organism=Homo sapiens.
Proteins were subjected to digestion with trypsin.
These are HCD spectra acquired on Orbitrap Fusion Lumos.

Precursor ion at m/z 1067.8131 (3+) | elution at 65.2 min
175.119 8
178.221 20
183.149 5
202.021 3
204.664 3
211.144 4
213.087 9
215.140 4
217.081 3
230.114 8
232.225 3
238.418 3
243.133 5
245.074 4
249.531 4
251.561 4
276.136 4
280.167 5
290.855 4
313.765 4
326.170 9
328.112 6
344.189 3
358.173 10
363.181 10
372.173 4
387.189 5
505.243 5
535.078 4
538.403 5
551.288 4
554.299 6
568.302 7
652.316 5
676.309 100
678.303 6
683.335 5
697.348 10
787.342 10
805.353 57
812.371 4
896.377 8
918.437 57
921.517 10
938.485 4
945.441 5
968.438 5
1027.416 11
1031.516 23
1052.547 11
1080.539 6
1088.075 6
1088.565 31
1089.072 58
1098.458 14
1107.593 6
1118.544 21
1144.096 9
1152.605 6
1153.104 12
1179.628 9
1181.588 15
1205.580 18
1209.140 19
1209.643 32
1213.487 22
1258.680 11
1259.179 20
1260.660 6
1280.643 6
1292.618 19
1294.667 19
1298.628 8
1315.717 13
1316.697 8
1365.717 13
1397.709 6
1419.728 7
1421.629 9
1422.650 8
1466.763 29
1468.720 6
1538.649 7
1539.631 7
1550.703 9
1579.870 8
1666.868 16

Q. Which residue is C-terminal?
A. The residue is arginine (R).

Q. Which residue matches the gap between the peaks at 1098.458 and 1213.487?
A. Subtraction gives 115.029, which matches the residue mass of aspartate (D) (115.027).

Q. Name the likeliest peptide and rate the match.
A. TQQFFDEMADPDLLEESSSLLEPSEMGR [99%]

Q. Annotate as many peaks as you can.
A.
175.12: y1+
213.09: b2-NH3+
215.14: int. LE-CO
217.08: int. ES
230.11: b2+
243.13: int. LE
276.14: int. QF
326.17: int. PDL
328.11: int. DPD
358.17: b3+
363.18: y3+
505.24: b4+
568.30: int. PDLLE
652.32: b5+
676.31: y6+
787.34: y7-H2O+
805.35: y7+
896.38: b7+
918.44: y8+
1027.42: b8+
1031.52: y9+
1098.46: b9+
1118.54: y10+
1205.58: y11+
1213.49: b10+
1292.62: y12+
1422.65: y25++
1538.65: b13+
1550.70: y14+